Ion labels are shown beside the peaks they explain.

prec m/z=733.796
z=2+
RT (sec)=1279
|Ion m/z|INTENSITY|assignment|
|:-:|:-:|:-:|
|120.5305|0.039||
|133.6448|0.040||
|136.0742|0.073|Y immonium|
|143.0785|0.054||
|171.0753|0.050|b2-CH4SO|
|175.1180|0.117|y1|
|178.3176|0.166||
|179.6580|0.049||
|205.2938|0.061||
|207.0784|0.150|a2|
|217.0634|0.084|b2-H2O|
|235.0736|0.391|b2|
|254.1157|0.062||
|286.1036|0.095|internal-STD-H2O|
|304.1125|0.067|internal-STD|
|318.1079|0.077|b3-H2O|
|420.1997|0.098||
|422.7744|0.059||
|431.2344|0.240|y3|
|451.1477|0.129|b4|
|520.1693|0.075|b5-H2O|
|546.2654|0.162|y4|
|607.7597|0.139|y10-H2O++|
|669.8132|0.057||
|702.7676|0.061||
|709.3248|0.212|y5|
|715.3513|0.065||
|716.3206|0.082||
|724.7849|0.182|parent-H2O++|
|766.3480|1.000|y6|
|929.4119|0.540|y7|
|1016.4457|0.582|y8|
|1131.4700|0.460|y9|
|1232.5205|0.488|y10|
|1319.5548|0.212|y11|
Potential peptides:
1. M[Oxidation]STDSYGYDQQR: near certain, 99%
Chemical formula: C59H87N17O25S
Theoretical neutral mass: 1465.5780 Da
Share of listed intensity explained: 86%
Bond coverage: 10 of 11
Measured neutral mass: 1465.577 Da
Stretches of unproven order: none

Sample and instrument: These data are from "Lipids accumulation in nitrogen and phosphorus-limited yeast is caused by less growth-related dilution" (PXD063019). Species in the dataset: Yarrowia lipolytica and Rhodotorula toruloides. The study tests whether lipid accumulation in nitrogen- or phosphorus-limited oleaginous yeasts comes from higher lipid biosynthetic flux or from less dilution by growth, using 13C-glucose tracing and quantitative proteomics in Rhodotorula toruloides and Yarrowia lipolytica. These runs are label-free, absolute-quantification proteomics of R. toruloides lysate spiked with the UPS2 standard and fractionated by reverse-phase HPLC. The protease here was trypsin. Fragmentation mode: HCD.